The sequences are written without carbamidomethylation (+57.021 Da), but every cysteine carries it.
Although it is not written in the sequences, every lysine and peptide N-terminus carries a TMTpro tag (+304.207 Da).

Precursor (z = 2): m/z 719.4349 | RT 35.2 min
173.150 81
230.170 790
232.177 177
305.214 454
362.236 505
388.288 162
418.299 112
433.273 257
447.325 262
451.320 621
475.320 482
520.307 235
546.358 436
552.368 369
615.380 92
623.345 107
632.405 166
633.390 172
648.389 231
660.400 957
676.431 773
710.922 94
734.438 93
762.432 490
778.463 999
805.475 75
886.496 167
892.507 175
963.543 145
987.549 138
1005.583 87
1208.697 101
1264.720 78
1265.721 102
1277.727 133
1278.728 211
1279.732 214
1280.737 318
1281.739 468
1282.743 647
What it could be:
- GIANPETK | almost certain
Formula: C51[13C]14H110N12[15N]4O19
Cleavages seen: 6 of 7
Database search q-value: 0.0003
Observed mass: 1436.855 Da
Order taken from the database: P5-E6
Ion assignments:
- intact tag, 305.214
- b1, 362.236
- a2, 447.325
- y1, 451.320
- b2, 475.320
- b3, 546.358
- y2, 552.368
- a4, 632.405
- b4, 660.400
- p-NH3++, 710.922
- y4, 778.463
- b6, 886.496
- y5, 892.507
- y6, 963.543
- b7, 987.549

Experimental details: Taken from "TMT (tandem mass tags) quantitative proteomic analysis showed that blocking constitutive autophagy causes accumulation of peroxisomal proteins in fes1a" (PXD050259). Source species: Arabidopsis thaliana. The sample: material: seedlings; medium: MS solid medium. Peptides were produced with trypsin as the protease. Tandem mass spectra were obtained on Q Exactive HF by means of HCD fragmentation.